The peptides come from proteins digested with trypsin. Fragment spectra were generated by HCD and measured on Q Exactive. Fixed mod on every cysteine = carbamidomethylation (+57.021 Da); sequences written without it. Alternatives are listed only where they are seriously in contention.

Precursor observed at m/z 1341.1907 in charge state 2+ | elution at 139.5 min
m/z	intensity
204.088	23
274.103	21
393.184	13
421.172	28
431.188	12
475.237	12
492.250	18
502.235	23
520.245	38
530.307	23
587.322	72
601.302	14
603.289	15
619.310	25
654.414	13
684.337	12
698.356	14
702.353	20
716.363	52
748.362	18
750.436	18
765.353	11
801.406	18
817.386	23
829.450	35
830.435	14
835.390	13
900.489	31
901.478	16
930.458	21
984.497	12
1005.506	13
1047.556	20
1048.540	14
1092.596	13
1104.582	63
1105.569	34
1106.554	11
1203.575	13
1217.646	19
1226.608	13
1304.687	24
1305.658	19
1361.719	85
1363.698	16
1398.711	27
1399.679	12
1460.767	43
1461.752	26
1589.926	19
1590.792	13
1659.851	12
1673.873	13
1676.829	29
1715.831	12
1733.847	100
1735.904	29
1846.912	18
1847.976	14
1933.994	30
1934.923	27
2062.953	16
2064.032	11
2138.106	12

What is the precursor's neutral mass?
2680.367 Da, where the mass equals 2 times (m/z − 1.00728).

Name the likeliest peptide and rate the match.
SADFVVESIGSEVGSLGFAIEGPSQAK (very high, 99%)

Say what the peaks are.
274.103 [b3], 421.172 [b4], 492.250 [a5], 502.235 [b5-H2O], 520.245 [b5], 530.307 [y5], 587.322 [y6], 601.302 [b6-H2O], 619.310 [b6], 698.356 [y7-H2O], 716.363 [y7], 748.362 [b7], 817.386 [b8-H2O], 829.450 [y8], 830.435 [y17-NH3++], 835.390 [b8], 900.489 [y9], 930.458 [b9-H2O], 1005.506 [b10], 1047.556 [y10], 1104.582 [y11], 1203.575 [b12-H2O], 1217.646 [y12], 1304.687 [y13], 1361.719 [y14], 1460.767 [y15], 1659.851 [y17-NH3], 1676.829 [y17], 1715.831 [y18-H2O], 1733.847 [y18], 1933.994 [y20]